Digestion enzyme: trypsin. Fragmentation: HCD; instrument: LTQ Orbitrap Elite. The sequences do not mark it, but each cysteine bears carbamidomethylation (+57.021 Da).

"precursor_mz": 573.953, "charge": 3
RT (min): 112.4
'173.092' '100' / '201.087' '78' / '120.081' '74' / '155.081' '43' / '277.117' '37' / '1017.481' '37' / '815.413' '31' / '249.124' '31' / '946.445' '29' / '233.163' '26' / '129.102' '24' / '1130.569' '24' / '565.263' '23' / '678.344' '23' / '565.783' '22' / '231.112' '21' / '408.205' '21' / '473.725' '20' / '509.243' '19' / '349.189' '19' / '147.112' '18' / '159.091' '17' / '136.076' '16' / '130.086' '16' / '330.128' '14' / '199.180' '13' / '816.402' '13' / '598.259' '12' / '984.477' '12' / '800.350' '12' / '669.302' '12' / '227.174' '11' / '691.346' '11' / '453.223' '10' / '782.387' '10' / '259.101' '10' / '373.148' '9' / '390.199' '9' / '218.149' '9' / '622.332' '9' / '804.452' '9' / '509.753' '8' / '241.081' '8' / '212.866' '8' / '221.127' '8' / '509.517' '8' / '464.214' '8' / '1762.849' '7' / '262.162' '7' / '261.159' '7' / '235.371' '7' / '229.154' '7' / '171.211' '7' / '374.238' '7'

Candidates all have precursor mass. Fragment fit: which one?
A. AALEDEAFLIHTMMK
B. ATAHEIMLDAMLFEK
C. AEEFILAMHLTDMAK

C, peptide AEEFILAMHLTDMAK. b and y ions matched in the spectrum: 1 for A, 2 for B and 17 for C.

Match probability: 99%
Fragment ions:
Imm-F 120.081
y1-H2O 129.102
y1-NH3 130.086
y1 147.112
a2 173.092
int(IL-CO) 199.180
b2 201.087
y2 218.149
int(IL) 227.174
int(FI-CO) 233.163
int(EF-CO) 249.124
int(FI) 261.159
int(EF) 277.117
b3 330.128
y3 349.189
int(EFI) 390.199
y7++ 408.205
int(LAMH) 453.223
y4 464.214
y8++ 473.725
y9++ 509.243
y5 565.263
y10++ 565.783
y11++ 622.332
y6 678.344
y7 815.413
y8 946.445
y9 1017.481
y10 1130.569